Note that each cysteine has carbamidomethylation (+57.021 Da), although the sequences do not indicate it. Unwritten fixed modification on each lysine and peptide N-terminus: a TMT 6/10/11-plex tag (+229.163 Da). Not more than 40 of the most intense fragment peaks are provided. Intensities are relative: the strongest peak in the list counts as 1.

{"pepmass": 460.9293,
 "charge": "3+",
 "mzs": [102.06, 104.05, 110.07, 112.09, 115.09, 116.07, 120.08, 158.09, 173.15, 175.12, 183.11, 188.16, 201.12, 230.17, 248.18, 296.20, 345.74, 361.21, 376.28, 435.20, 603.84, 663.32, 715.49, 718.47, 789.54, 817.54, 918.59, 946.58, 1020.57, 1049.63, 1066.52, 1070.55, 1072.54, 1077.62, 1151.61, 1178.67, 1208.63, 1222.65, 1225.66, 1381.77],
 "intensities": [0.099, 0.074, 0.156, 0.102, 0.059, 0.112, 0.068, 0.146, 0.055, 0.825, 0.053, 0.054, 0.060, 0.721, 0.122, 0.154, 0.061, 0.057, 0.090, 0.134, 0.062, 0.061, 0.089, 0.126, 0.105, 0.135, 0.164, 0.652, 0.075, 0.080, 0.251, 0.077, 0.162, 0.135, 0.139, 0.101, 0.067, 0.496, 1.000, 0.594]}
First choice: MKVEMER, very strong, 99%
Modified residues: only the fixed ones
Molecular formula: C53[13C]8H107N13[15N]2O16S2
Calculated mass: 1379.7671 Da
Mass error: -0.7 ppm
Matched intensity: 48%
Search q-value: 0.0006
Neutral mass: 1379.766 Da
Stretches of unproven order: none
Peak identities: [(175.12, "y(1)"), (435.20, "y(3)"), (663.32, "y(5)"), (1020.57, "y(6)"), (361.21, "b(1)"), (718.47, "b(2)"), (817.54, "b(3)"), (946.58, "b(4)"), (1077.62, "b(5)"), (603.84, "b(6)^2"), (158.09, "y(1)-17"), (789.54, "a(3)"), (918.59, "a(4)"), (1049.63, "a(5)"), (102.06, "immonium E"), (104.05, "immonium M"), (112.09, "immonium R-17"), (230.17, "intact tag")]

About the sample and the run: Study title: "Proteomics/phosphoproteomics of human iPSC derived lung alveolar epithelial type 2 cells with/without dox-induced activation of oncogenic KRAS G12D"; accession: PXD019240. Source organism: Homo sapiens. Experimental condition: strain: iPSC line with NKX2-1 GFP and SFTPC tdTomato reporters; material: iPSC-derived alveolar epithelial type 2 cells; genotype: doxycycline-inducible KRAS G12D in AAVS1; extract: whole proteome; tmt mix: doxycycline vs vehicle. The protein sample was treated with trypsin for digestion. Spectra were acquired on Q Exactive HF-X. Processing: isotope clusters collapsed and converted to charge 1; other peaks left as measured.